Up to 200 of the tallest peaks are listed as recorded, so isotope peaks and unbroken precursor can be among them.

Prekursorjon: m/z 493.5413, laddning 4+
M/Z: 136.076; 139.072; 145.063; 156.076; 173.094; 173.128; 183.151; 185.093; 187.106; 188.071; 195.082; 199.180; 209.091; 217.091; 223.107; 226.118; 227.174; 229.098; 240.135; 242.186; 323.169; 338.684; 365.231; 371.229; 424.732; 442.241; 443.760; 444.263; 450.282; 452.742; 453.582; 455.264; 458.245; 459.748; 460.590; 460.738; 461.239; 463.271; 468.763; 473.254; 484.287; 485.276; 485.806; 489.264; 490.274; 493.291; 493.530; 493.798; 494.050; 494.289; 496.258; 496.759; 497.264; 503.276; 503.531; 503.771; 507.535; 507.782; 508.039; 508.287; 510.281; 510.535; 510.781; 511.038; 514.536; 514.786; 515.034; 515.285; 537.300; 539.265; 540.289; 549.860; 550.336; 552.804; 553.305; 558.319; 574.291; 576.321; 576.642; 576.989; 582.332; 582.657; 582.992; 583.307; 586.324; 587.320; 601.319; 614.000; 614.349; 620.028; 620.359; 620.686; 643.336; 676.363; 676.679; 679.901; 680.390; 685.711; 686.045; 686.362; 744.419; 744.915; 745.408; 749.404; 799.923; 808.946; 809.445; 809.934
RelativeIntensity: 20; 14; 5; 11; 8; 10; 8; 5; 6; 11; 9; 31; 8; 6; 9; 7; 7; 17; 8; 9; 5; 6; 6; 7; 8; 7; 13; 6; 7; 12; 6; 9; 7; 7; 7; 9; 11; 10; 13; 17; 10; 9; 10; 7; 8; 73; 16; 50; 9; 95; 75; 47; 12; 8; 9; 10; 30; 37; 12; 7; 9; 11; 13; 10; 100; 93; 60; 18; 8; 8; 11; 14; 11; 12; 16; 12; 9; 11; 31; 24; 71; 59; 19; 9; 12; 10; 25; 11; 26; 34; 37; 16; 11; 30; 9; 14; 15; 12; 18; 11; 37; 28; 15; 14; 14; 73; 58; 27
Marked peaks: 485.806 (y8 2+), 549.860 (y9 2+), 679.901 (y11 2+), 744.419 (y12 2+), 808.946 (y13 2+), 582.332 (y14 3+), 620.028 (y15 3+), 227.174 (b2), 601.319 (b10 2+), 799.923 (y13-H2O 2+), 199.180 (a2), 371.229 (internal LKE), 620.359 (y15 3+ isotope), 744.915 (y12 2+ isotope), 809.445 (y13 2+ isotope)
Possible identities:
1. ILKEEMEKSLPIRRKT - 0.99
PTMs: none | Theoretical neutral mass: 1970.1347 Da | Share of listed intensity explained: 22% | Backbone bonds with an ion: 8 of 15 | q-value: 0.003 | Source protein: Dematin (DMTN, Q08495) | Residues: 252-267 | Measured neutral mass: 1970.136 Da

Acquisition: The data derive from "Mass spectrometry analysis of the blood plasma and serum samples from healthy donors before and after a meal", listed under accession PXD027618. The sample was obtained from Homo sapiens. Recorded for this sample: material: blood serum; clinical group: healthy; extract: endogenous peptides (below 10 kDa ultrafiltrate, C18 desalted). Keep in mind that nobody digested this sample with a protease before measuring it. MS used: Q Exactive HF.